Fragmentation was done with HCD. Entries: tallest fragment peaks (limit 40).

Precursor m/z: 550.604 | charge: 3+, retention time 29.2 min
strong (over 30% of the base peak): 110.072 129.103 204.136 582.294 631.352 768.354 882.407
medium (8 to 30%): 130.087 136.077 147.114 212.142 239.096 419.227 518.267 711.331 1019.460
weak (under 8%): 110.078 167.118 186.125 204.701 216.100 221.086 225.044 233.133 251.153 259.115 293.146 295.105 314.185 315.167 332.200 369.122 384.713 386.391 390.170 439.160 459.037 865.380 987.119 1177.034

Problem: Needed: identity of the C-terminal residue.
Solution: Lysine (K).

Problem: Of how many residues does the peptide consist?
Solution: 14 residues long.

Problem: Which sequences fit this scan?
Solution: KM[+15.9949]IELHNGEYSQGK (prob. 99%)

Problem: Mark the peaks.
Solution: 110.07 (imm. H) | 129.10 (y1-H2O) | 130.09 (y1-NH3) | 136.08 (imm. Y) | 147.11 (y1) | 186.13 (y2-H2O) | 204.14 (y2) | 212.14 (b2-CH4SO) | 216.10 (int SQ) | 251.15 (int LH) | 259.12 (b2-NH3) | 314.19 (y3-H2O) | 315.17 (y3-NH3) | 332.20 (y3) | 384.71 (b6²⁺) | 390.17 (int M[+15.9949]IE) | 419.23 (y4) | 518.27 (b4) | 582.29 (y5) | 631.35 (b5) | 711.33 (y6) | 768.35 (y7) | 865.38 (y8-NH3) | 882.41 (y8) | 1019.46 (y9)

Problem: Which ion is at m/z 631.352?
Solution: Ion b5 is the peak at m/z 631.352: the first 5 residues (KMIEL), charge 1+.

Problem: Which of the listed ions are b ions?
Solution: b4, b5 and b6.